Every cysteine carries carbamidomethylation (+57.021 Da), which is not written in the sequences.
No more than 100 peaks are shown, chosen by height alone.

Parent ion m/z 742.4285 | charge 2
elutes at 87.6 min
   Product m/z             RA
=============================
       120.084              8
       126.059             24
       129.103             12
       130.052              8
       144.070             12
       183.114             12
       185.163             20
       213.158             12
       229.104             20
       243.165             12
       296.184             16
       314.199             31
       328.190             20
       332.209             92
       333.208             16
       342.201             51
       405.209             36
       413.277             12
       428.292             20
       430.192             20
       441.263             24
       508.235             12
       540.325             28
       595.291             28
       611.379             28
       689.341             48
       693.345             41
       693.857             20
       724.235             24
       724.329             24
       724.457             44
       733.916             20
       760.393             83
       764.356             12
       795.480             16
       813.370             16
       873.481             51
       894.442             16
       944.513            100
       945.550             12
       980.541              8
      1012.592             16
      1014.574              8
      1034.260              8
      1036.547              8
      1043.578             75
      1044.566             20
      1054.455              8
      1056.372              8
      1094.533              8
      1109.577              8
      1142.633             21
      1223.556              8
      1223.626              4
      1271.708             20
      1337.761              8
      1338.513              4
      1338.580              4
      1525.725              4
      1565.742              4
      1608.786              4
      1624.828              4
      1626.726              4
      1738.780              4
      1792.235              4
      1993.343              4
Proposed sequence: LVEVVAIANAVSGNK [firm]
Elemental formula: C65H114N18O21 | Monoisotopic mass: 1482.8406 Da | Precursor error: +1.2 ppm | Matched intensity: 46% | Backbone bonds with an ion: 9 of 14 | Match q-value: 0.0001 | Order not fixed by the main ion series: L1-V2, N9-V11, S12-N14
Peak annotations:
405.21: y4
760.39: y8
873.48: y9
944.51: y10
1043.58: y11
1142.63: y12
1271.71: y13
213.16: b2
342.20: b3
441.26: b4
611.38: b6
724.46: b7
795.48: b8
1337.76: b14
129.10: y1-H2O
185.16: a2
413.28: a4
733.92: parent-NH3(2+)

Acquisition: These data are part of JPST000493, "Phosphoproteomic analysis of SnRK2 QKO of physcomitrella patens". Phosphopeptide analysis by LC-MS/MS on a TripleTOF 5600; identification with Mascot and label-free quantification with Skyline. Protease: trypsin. For these measurements the instrument was TripleTOF 5600.